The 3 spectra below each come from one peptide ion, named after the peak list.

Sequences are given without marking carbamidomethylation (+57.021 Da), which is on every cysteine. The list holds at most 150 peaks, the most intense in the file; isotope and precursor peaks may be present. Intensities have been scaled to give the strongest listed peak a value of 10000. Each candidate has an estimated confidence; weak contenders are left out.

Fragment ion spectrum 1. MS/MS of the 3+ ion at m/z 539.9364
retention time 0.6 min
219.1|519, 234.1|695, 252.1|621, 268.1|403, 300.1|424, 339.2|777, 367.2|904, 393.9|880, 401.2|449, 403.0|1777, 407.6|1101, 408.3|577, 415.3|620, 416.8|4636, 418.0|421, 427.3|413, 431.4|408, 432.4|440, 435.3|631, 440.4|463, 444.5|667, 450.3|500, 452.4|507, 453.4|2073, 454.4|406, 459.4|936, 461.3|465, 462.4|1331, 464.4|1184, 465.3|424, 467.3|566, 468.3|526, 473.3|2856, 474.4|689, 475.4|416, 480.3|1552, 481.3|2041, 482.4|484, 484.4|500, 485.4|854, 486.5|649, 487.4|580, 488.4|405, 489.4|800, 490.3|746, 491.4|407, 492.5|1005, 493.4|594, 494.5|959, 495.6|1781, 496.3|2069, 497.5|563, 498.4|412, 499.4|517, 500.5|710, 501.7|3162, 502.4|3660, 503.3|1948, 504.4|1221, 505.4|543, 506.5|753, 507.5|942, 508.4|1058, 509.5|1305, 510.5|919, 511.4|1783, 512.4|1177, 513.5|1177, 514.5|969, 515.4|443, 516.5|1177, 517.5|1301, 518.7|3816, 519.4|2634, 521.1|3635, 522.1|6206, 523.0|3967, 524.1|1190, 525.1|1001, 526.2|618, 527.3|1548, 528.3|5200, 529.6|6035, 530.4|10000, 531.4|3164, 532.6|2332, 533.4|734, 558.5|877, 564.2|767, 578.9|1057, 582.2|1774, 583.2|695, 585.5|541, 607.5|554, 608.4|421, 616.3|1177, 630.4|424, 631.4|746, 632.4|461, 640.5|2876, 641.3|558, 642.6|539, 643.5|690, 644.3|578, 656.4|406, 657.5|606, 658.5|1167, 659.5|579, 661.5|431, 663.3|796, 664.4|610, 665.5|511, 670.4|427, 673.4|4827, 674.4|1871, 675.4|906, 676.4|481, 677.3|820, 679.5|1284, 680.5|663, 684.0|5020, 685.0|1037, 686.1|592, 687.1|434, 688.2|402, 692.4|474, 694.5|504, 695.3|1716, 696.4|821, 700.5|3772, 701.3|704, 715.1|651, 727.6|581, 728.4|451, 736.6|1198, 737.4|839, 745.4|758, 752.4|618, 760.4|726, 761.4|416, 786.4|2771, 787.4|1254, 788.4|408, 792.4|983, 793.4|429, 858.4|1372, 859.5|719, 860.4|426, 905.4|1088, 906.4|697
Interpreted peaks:
616.3	y6
673.4	y7 +G
786.4	y8 +L
393.9	y8(2+)
462.4	y9(2+) +H
518.7	y10(2+) +I
640.5	y13(2+) +GGE
684.0	y14(2+) +S
521.1	y16(3+) +GH
582.2	b7
695.3	b8 +I
416.8	b9(2+) +H
473.3	b10(2+) +L
501.7	b11(2+) +G
558.5	b12(2+) +L
679.5	b15(2+) +GNA
736.6	b16(2+) +N
583.2	b7 M+1
674.4	y7 M+1
696.4	b8 M+1
787.4	y8 M+1
Peptide matches:
#1 GGHSGGEIHLGLGNANK	high

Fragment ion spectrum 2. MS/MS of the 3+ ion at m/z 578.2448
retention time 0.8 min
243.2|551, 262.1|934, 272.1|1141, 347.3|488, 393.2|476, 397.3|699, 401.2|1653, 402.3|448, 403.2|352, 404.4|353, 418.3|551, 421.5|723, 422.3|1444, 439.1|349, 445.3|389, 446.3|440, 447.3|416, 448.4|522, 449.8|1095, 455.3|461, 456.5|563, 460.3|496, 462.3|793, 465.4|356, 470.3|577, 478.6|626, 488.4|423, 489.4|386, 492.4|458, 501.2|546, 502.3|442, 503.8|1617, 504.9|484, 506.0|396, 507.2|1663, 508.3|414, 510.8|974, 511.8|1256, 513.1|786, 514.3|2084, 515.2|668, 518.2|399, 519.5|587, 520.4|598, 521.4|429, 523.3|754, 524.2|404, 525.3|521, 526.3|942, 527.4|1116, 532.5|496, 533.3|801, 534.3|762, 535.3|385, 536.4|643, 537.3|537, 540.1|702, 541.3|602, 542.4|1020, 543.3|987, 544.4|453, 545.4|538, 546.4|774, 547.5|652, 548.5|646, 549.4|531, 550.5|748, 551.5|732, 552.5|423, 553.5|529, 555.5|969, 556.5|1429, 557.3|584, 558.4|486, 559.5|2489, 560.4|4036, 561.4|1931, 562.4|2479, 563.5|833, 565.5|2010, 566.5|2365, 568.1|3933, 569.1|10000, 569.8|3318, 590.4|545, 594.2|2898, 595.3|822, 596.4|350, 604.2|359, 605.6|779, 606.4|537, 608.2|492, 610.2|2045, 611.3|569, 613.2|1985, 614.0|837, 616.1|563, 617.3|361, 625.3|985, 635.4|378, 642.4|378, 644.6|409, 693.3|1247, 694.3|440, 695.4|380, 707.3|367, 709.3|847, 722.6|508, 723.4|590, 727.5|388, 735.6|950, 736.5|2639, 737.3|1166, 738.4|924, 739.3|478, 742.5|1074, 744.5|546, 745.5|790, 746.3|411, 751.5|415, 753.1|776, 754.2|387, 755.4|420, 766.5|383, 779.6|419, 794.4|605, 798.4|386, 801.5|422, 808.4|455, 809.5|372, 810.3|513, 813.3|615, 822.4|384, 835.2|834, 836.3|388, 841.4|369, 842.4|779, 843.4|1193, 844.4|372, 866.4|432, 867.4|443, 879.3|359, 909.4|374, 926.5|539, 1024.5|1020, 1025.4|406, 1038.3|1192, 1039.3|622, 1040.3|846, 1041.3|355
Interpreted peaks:
262.1	y2 +SR
523.3	y4 +NM[Oxidation]
610.2	y5 +S
709.3	y6 +V
243.2	b2 +IE
445.3	b4 +DS
560.4	b5 +D
723.4	b6 +Y
794.4	b7 +A
1024.5	b9 +TE
562.4	b10(2+) +V
736.5	b13(2+) +SNM[Oxidation]
503.8	b9-H2O(2+)
561.4	b5 M+1
611.3	y5 M+1
1025.4	b9 M+1
Peptide matches:
#1 IEDSDYATEVSNM[Oxidation]SR	fairly high

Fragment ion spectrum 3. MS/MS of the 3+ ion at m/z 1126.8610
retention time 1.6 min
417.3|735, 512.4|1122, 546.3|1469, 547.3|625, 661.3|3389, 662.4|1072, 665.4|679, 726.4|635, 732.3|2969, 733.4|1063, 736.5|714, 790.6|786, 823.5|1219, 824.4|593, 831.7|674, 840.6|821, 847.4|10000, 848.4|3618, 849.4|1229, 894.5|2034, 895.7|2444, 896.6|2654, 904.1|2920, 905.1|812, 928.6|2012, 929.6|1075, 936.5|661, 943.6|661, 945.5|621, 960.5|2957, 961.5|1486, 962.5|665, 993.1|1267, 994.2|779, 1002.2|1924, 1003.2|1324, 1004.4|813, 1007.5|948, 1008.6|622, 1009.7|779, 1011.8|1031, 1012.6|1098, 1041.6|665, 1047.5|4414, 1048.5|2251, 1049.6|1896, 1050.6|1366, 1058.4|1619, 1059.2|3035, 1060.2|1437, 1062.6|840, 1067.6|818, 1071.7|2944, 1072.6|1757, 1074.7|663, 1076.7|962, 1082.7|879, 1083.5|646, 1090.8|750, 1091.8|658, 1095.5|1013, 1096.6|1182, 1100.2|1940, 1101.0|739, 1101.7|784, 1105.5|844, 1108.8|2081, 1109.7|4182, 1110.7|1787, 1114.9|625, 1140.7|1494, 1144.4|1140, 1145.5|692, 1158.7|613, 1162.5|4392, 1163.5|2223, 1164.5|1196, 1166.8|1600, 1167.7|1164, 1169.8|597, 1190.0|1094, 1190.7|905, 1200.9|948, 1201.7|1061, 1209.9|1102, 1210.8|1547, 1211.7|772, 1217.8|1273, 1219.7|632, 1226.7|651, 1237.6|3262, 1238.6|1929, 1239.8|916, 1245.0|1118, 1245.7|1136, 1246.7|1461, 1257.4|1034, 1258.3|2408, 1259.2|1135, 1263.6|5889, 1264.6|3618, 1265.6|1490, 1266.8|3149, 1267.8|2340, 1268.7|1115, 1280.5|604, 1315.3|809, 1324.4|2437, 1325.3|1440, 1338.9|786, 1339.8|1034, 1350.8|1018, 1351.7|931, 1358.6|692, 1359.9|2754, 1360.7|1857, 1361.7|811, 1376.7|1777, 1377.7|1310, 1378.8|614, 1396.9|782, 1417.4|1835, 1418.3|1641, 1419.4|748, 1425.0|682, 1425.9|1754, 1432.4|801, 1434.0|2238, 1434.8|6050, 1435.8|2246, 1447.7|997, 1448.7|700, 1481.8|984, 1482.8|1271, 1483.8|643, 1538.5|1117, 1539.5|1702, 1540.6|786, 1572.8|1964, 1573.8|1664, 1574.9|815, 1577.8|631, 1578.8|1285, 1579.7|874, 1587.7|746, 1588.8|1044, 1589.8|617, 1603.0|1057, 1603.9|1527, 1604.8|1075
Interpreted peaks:
417.3	y3 +LER
546.3	y4 +E
661.3	y5 +D
732.3	y6 +A
847.4	y7 +D
960.5	y8 +L
1047.5	y9 +S
1162.5	y10 +D
1263.6	y11 +T
1376.7	y12 +L
1071.7	y18(2+)
512.4	b5
1237.6	b12
1447.7	b14 +PL
1578.8	b15 +M
840.6	b16(2+) +T
1002.2	b18(2+) +CY
1166.8	b21(2+) +LTD
1266.8	b23(2+) +SL
1324.4	b24(2+) +D
1359.9	b25(2+) +A
1417.4	b26(2+) +D
1481.8	b27(2+) +E
1538.5	b28(2+) +L
1603.0	b29(2+) +E
1358.6	y12-H2O
1219.7	b12-H2O
547.3	y4 M+1
733.4	y6 M+1
848.4	y7 M+1
961.5	y8 M+1
1048.5	y9 M+1
1163.5	y10 M+1
1238.6	b12 M+1
1264.6	y11 M+1
1377.7	y12 M+1
1448.7	b14 M+1
1579.7	b15 M+1
Peptide matches:
#1 ILDAVPAGHDFTPLMTCYLTDSLDADELER	high

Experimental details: The proteins had been digested by trypsin. Spectra from LTQ Orbitrap Velos. The fragment scans are low resolution (about ±0.5 m/z).